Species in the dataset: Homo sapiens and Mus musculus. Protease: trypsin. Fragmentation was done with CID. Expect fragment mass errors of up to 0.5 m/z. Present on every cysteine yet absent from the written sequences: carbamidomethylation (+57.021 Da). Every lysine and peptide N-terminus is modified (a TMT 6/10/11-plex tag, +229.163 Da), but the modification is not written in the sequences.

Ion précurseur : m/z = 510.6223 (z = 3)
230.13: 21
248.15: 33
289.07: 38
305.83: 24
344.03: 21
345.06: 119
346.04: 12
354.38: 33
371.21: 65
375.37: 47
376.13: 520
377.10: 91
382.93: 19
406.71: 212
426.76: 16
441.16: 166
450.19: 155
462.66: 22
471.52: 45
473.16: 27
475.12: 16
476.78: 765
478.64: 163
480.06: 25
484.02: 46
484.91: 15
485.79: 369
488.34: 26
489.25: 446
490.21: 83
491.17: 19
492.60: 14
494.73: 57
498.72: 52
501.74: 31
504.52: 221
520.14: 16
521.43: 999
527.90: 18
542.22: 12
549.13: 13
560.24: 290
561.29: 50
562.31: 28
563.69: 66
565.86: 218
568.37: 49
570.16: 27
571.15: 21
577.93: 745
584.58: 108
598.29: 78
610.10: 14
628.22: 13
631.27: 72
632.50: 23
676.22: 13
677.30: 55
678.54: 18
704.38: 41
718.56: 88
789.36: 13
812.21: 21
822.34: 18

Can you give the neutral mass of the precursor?
1528.845 Da, i.e. (m/z − 1.00728) × 3.

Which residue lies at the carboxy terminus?
That is lysine (K).

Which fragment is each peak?
521.43 is b_9++; 476.78 is b_8-H2O++; 577.93 is b_10++; 376.13 is y_1+; 489.25 is y_2+; 485.79 is b_8++; 560.24 is y_3+; 504.52 is parent-H2O+++; 406.71 is b_6++; 441.16 is b_7-H2O++; 450.19 is b_7++; 377.10 is y_1+ isotope; 490.21 is y_2+ isotope; 631.27 is y_4+; 371.21 is b_5++; 561.29 is y_3+ isotope; 812.21 is b_6+; 789.36 is y_6+

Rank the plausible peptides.
GHADMASAALK
Posterior probability: 0.99

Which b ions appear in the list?
b5, b6, b7, b8, b9 and b10.

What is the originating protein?
Glycerophosphodiester phosphodiesterase 1 (Gde1, Q9JL56, Mus musculus), residues 177 to 187.

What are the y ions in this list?
y1, y2, y3, y4 and y6.